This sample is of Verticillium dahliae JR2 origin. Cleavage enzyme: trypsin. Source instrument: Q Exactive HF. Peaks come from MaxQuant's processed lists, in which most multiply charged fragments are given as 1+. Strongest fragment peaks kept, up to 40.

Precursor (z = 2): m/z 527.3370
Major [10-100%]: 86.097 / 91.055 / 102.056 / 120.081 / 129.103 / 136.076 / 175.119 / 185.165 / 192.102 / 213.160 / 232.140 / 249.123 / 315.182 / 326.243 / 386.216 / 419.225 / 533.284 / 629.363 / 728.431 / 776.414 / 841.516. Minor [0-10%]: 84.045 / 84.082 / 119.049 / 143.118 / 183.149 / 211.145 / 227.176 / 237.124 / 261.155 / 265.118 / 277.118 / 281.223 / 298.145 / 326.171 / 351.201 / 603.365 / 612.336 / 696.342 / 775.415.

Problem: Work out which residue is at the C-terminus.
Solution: The residue is lysine (K).

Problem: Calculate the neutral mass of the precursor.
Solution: 1052.659 Da; that is (m/z − 1.00728) times 2.

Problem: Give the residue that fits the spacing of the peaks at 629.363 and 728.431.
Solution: The peaks are 99.068 apart, matching valine (V) with residue mass 99.068.

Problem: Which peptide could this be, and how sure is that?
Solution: {"VLIVPLSANK": "99%"}

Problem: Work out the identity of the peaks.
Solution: [(629.363, "y6"), (213.160, "b2"), (185.165, "a2"), (86.097, "L/I immonium"), (326.243, "b3"), (728.431, "y7"), (841.516, "y8"), (129.103, "y1-H2O"), (419.225, "y4"), (315.182, "y6(2+)"), (183.149, "int(PL-CO)"), (84.082, "K-NH3 immonium"), (211.145, "int(PL)"), (227.176, "int(LI)"), (612.336, "y6-NH3"), (261.155, "y2")]

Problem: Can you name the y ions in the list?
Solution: y2, y4, y6, y7 and y8.